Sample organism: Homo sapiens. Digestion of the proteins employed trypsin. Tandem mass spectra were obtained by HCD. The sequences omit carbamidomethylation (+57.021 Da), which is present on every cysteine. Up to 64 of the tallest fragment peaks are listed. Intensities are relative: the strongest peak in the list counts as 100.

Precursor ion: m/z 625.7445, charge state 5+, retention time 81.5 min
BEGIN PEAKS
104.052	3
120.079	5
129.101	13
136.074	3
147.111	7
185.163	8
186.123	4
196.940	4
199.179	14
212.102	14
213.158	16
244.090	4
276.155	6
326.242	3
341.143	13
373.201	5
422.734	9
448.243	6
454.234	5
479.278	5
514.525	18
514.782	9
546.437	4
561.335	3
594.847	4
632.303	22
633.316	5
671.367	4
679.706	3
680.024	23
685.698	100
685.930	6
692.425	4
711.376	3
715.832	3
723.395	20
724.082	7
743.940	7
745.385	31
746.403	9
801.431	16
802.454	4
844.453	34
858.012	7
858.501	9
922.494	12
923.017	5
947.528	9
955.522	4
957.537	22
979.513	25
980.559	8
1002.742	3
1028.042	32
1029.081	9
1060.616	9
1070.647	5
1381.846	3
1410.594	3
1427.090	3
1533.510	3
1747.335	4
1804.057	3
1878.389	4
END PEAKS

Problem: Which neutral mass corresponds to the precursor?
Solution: In daltons, 3123.686, from (m/z − 1.00728) × 5.

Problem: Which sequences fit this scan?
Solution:
1. GKDLSMIVLLPNEIDGLQKLEEKLTAEK: 99%

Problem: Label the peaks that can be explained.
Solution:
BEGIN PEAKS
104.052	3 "immonium M"
120.079	5 "?"
129.101	13 "y1-H2O"
136.074	3 "?"
147.111	7 "y1"
185.163	8 "internal-IV-CO"
186.123	4 "b2"
196.940	4 "?"
199.179	14 "?"
212.102	14 "internal-PN"
213.158	16 "internal-IV"
244.090	4 "internal-NE"
276.155	6 "y2"
326.242	3 "internal-IVL"
341.143	13 "internal-PNE"
373.201	5 "b7++"
422.734	9 "b8++"
448.243	6 "y4"
454.234	5 "?"
479.278	5 "b9++"
514.525	18 "?"
514.782	9 "?"
546.437	4 "?"
561.335	3 "y5"
594.847	4 "y10++"
632.303	22 "b6"
633.316	5 "?"
671.367	4 "?"
679.706	3 "?"
680.024	23 "?"
685.698	100 "y18+++"
685.930	6 "?"
692.425	4 "?"
711.376	3 "?"
715.832	3 "?"
723.395	20 "y19+++"
724.082	7 "?"
743.940	7 "y13++"
745.385	31 "b7"
746.403	9 "?"
801.431	16 "y14++"
802.454	4 "?"
844.453	34 "b8"
858.012	7 "?"
858.501	9 "?"
922.494	12 "y16++"
923.017	5 "?"
947.528	9 "?"
955.522	4 "?"
957.537	22 "b9"
979.513	25 "y17++"
980.559	8 "?"
1002.742	3 "?"
1028.042	32 "y18++"
1029.081	9 "?"
1060.616	9 "?"
1070.647	5 "b10"
1381.846	3 "?"
1410.594	3 "?"
1427.090	3 "?"
1533.510	3 "?"
1747.335	4 "?"
1804.057	3 "?"
1878.389	4 "?"
END PEAKS